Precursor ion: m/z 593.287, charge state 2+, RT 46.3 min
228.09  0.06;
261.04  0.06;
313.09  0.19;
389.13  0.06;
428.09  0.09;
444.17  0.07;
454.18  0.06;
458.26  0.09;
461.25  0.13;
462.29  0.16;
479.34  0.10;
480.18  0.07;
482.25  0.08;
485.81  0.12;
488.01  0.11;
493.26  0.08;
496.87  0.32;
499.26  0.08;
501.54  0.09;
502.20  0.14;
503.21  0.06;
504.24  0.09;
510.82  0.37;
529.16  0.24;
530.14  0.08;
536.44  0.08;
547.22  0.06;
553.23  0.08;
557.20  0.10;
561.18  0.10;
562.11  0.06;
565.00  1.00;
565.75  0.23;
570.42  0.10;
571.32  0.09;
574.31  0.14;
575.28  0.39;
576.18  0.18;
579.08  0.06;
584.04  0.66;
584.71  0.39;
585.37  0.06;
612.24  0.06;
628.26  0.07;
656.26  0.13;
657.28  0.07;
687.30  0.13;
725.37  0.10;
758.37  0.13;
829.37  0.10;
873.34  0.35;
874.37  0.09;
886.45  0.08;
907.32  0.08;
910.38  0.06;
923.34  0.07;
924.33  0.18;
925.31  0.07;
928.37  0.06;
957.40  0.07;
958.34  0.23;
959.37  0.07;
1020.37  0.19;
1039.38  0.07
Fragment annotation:
y2	313.09
y3	499.26
y6	829.37
y7	958.34
b2	228.09
b4	444.17
b6	687.30
b7	873.34
b8	1020.37
b8++	510.82
precursor-H2O++	584.04
b7 M+1	874.37
y7 M+1	959.37
ID: INESRSWFF
How sure: secure
Mods: none
Calculated mass: 1184.5615 Da
Explained intensity: 28%
Backbone bonds with an ion: 6 of 8
Observed mass: 1184.559 Da
Order not shown by the fragments: I1-N2, R5-S6

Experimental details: Sample conditions: run type: standard; material: synthetic tryptic peptide pool. Spectra were recorded on Orbitrap Fusion ETD using CID fragmentation. Fragment tolerance: 0.5 m/z. No biological sample was used; the peptides were synthesised.